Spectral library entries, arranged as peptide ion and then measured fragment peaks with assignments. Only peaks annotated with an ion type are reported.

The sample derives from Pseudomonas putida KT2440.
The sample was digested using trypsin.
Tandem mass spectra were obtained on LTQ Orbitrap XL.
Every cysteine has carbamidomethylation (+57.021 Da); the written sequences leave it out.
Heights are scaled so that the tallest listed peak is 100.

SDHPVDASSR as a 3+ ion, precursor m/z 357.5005
88.040 10 imm(D)
110.072 37 imm(H)
159.077 9 internal-AS
175.119 21 y1
225.099 2 internal-DH-CO
253.093 42 internal-DH
262.151 44 y2
312.157 9 internal-PVD
322.115 25 b3-H2O
326.141 5 b6(2+)
340.125 39 b3
349.183 100 y3
420.220 43 y4
517.235 3 y5-H2O
535.247 34 y5
651.272 20 b6
731.365 10 y7
Chance of being right: 0.99